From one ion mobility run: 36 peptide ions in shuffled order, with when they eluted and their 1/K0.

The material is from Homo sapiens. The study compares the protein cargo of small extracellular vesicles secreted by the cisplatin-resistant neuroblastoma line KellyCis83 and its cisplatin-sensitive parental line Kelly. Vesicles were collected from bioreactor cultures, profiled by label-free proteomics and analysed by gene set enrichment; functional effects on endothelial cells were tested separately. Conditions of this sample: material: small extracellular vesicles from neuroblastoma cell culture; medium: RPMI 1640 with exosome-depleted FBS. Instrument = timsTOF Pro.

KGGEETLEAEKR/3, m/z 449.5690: 7.7 min, 1/K0 0.768
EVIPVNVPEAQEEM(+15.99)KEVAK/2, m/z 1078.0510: 28.1 min, 1/K0 1.273
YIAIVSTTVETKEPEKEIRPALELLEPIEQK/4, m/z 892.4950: 44.7 min, 1/K0 1.073
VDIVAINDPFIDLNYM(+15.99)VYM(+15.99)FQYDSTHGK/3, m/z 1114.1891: 57.0 min, 1/K0 1.108
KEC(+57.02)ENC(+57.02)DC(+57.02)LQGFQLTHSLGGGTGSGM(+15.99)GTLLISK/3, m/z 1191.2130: 36.8 min, 1/K0 1.089
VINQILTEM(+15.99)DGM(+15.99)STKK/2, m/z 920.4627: 19.2 min, 1/K0 1.143
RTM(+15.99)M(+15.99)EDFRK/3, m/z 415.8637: 8.7 min, 1/K0 0.726
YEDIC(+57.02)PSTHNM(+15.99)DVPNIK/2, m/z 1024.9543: 19.7 min, 1/K0 1.158
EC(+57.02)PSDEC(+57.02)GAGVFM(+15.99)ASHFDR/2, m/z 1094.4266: 25.5 min, 1/K0 1.174
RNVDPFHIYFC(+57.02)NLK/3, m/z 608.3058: 36.4 min, 1/K0 0.954
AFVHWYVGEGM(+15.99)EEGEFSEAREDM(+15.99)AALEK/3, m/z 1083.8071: 35.9 min, 1/K0 1.092
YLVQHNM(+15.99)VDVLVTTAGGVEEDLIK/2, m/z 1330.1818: 47.4 min, 1/K0 1.391
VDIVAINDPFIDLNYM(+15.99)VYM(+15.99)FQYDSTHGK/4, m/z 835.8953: 57.1 min, 1/K0 0.973
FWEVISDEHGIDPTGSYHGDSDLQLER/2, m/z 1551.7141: 39.3 min, 1/K0 1.385
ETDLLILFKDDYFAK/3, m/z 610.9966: 51.3 min, 1/K0 0.902
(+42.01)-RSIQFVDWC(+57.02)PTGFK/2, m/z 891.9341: 43.4 min, 1/K0 1.101
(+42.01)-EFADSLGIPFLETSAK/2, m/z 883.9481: 57.9 min, 1/K0 1.082
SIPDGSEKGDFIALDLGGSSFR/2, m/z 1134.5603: 42.2 min, 1/K0 1.235
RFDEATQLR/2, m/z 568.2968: 14.3 min, 1/K0 0.898
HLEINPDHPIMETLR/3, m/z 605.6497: 31.3 min, 1/K0 0.858
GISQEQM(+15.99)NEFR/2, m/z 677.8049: 15.2 min, 1/K0 0.957
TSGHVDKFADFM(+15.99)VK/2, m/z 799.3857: 20.0 min, 1/K0 1.075
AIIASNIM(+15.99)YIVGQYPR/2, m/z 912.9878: 43.1 min, 1/K0 1.133
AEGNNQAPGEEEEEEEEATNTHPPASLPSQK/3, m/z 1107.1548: 22.9 min, 1/K0 1.032
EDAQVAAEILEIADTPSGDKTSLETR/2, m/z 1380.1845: 44.5 min, 1/K0 1.380
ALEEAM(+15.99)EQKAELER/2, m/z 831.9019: 14.9 min, 1/K0 1.096
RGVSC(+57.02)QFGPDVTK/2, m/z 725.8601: 16.3 min, 1/K0 0.983
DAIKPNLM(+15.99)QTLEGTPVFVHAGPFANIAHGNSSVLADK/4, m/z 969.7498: 44.3 min, 1/K0 1.157
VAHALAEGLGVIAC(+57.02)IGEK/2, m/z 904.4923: 40.2 min, 1/K0 1.231
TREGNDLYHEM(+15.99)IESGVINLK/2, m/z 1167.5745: 29.1 min, 1/K0 1.248
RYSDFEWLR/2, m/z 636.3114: 31.4 min, 1/K0 0.947
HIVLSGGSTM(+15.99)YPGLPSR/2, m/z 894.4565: 26.4 min, 1/K0 1.101
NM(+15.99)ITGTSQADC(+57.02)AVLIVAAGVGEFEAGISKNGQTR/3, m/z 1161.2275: 57.0 min, 1/K0 1.319
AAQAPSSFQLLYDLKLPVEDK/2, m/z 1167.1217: 49.9 min, 1/K0 1.363
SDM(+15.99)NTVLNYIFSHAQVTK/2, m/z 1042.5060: 46.0 min, 1/K0 1.220
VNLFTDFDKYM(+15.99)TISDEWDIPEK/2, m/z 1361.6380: 50.4 min, 1/K0 1.312